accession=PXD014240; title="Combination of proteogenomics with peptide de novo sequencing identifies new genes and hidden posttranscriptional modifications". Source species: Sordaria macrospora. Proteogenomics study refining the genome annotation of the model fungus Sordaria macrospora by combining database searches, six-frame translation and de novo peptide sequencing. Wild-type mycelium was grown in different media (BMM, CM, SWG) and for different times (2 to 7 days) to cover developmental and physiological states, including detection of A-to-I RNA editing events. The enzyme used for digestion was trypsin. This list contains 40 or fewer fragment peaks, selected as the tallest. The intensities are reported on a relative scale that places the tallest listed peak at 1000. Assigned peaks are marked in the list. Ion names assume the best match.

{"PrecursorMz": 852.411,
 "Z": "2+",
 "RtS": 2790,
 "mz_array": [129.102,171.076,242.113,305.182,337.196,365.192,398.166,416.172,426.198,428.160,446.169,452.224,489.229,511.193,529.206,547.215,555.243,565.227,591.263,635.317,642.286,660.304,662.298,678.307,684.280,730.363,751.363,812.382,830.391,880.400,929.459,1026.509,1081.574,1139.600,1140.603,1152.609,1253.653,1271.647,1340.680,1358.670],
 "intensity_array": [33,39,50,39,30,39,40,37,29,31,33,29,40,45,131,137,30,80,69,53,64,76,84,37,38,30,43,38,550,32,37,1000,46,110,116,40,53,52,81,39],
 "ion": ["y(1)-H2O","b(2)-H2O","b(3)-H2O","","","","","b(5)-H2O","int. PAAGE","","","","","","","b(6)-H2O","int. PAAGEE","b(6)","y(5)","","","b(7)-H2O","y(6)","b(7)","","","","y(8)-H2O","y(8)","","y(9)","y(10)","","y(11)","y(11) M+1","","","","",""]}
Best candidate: TSASSMIPVPAAGEEEK (confidence 0.90)
Calculated monoisotopic mass: 1702.8084 Da; Intensity explained: 71%; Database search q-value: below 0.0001; Observed mass: 1702.807 Da; Residues the ladder does not order: T1-M6, P10-A11, G13-K17